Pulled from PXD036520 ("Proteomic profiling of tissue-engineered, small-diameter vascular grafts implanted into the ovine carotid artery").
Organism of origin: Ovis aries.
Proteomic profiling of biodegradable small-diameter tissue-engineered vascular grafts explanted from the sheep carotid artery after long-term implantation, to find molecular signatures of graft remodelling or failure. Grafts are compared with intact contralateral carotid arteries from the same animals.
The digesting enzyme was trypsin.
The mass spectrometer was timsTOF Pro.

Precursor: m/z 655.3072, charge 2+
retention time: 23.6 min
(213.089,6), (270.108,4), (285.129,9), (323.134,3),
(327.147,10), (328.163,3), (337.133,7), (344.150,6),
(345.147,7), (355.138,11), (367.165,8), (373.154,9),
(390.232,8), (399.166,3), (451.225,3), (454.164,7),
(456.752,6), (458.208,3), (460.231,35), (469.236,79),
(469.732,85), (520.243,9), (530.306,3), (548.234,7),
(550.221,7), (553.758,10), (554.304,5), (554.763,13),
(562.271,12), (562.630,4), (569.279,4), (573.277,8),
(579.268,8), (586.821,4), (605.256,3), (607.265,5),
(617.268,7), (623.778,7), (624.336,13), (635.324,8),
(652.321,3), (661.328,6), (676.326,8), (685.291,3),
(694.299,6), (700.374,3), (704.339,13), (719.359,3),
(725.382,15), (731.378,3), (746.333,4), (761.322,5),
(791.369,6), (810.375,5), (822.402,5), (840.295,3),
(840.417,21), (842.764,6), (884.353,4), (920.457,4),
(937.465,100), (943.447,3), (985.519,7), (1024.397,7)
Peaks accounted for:
390.232	y4
624.336	y6 +AY
725.382	y7 +T
840.417	y8 +D
937.465	y9 +P
469.236	y9²⁺
562.271	y10²⁺ +W
373.154	b3 +EGW
822.402	y8-H2O
460.231	y9-H2O²⁺
553.758	y10-NH3²⁺
355.138	b3-H2O
213.089	int. PD
399.166	int. WPD
548.234	int. PDTAY
605.256	int. PDTAYG
What it could be:
- EGWPDTAYGVSK, very strong, 99%
Formula: C59H84N14O20
Calculated mass: 1308.5986 Da
Mass error: +0.9 ppm
Intensity explained: 49%
Backbone bonds with an ion: 6 of 11
Precursor neutral mass: 1308.600 Da